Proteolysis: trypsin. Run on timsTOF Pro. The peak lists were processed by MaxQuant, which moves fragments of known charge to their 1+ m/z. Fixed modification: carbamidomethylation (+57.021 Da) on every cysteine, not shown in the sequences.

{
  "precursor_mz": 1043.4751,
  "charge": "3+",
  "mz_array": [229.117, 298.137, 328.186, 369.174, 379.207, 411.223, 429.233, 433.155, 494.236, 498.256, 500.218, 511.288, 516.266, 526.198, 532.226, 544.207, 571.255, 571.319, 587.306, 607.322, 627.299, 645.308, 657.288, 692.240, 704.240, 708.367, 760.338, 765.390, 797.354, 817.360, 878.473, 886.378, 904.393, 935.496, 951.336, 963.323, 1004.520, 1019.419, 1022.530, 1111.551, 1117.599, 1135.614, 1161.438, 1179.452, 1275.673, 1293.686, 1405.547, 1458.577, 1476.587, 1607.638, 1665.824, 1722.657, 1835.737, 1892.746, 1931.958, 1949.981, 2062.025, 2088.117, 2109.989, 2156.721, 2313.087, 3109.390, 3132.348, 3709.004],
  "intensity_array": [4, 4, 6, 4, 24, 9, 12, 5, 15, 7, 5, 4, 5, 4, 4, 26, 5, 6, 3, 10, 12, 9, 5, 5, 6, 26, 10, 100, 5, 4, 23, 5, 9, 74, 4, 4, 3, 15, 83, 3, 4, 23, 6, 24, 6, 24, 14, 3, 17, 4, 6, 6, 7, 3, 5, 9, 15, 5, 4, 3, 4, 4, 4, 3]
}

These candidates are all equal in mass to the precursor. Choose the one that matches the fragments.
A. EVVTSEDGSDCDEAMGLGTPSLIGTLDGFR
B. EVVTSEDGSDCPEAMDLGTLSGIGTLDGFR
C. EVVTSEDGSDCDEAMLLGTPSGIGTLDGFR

EVVTSEDGSDCPEAMDLGTLSGIGTLDGFR (B).

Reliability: 0.99
Assigned peaks:
ion	m/z
b2	229.117
b3	328.186
y3	379.207
b4-H2O	411.223
b4	429.233
int(TSED)	433.155
y4	494.236
b5-H2O	498.256
b5	516.266
int(PEAMD)	544.207
y5	607.322
b6-H2O	627.299
b6	645.308
int(PEAMDL)	657.288
y6	708.367
b7	760.338
y7	765.390
b8	817.360
y8	878.473
b9-H2O	886.378
b9	904.393
y9	935.496
y10-H2O	1004.520
b10	1019.419
y10	1022.530
y11-H2O	1117.599
y11	1135.614
b11-H2O	1161.438
b11	1179.452
y13-H2O	1275.673
y13	1293.686
b13	1405.547
b14-H2O	1458.577
b14	1476.587
b15	1607.638
b16	1722.657
b17	1835.737
b18	1892.746
y19-H2O	1931.958
y19	1949.981
y20	2109.989